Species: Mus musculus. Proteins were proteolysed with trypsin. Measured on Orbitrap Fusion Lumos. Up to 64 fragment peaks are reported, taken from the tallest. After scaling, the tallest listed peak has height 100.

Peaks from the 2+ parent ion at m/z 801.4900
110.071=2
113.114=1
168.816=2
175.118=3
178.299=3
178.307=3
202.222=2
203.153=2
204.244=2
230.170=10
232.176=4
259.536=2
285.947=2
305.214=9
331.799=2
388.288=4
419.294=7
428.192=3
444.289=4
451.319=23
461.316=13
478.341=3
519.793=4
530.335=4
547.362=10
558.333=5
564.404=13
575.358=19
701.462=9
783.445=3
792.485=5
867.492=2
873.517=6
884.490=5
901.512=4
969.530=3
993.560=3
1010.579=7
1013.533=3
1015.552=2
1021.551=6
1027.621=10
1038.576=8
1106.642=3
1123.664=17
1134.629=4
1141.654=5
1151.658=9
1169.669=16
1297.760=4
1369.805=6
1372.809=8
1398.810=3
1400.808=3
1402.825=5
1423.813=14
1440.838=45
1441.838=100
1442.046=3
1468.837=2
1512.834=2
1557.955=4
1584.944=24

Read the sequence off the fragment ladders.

The precursor appears at m/z 801.4900 with charge 2+; its neutral mass is 1600.965 Da.

y ladder, read from the C-terminal end, beginning with water plus a proton (19.018):
y1 451.319: +432.301 = K(+304.21)
y2 564.404: +113.085 = L/I
y3 701.462: +137.058 = H
y? 1027.621: +326.159 = an open gap
y? 1141.654: +114.033 = N
What remains between the final y ion and the whole peptide (MH+)? 460.32 = R with the terminal +304.21

b series, reading in from the N-terminus, initial value a proton (1.007):
b1 461.316: +460.309 = R with the terminal +304.21
b2 575.358: +114.042 = N
b? 901.512: +326.154 = an open gap
b? 1038.576: +137.064 = H
b? 1151.658: +113.082 = L/I
Remaining mass between the last b ion and MH+ - H2O: 432.30 = K(+304.21)

These steps get as far as [TMTpro]-RN[326.154 Da]HLK[TMTpro], leaving the gaps open. L = Leu or Ile.

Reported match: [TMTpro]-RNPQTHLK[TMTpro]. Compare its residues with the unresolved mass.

The gap of 326.154 is PQT, calculated 326.159.
Its calculated mass is 1600.966 Da, and the precursor gives 1600.965.

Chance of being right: 0.99
Peaks accounted for: 110.07 [Imm-H] | 305.21 [cleaved tag] | 451.32 [y1] | 461.32 [b1] | 519.79 [b6++] | 547.36 [a2] | 558.33 [b2-NH3] | 564.40 [y2] | 575.36 [b2] | 701.46 [y3] | 783.45 [b4-NH3] | 792.49 [precursor-H2O++] | 873.52 [a5] | 884.49 [b5-NH3] | 901.51 [b5] | 1010.58 [a6] | 1021.55 [b6-NH3] | 1027.62 [y6] | 1038.58 [b6] | 1123.66 [a7] | 1134.63 [b7-NH3] | 1141.65 [y7] | 1151.66 [b7]